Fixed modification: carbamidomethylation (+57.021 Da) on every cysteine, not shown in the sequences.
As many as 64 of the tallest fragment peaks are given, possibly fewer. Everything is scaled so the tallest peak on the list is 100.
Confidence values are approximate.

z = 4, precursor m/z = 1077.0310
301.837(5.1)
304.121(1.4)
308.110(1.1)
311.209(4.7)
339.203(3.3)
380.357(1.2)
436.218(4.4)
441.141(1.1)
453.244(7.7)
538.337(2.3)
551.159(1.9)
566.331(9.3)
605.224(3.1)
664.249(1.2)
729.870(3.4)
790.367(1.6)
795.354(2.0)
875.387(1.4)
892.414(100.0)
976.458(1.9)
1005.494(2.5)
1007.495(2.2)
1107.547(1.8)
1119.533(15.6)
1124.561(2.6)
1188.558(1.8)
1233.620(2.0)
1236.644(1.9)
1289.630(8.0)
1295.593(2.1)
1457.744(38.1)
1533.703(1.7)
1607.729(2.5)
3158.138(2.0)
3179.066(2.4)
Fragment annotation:
  795.354 y6
  892.414 y7 +P
  1005.494 y8 +I
  1119.533 y9 +N
  1289.630 y11 +GI
  1457.744 y13 +PA
  1124.561 b9
  875.387 y7-NH3
  1107.547 b9-NH3
  339.203 int(GIPA)
  453.244 int(PAGIN)
Assignment: EFEKDKFLSPDFTSLEVLTFCGSGIPAGINIPNYDDIR, low
Precursor neutral mass: 4304.095 Da

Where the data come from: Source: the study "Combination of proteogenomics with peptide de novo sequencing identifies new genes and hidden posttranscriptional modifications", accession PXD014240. The sample comes from Sordaria macrospora. Experimental condition: strain: R19027 (wild type); genotype: wild type; genome: PRJNA391581; material: mycelium; time: 7 days; medium: BMM liquid medium; method: trypsin digestion, pH 8. Proteins were cut into peptides with trypsin.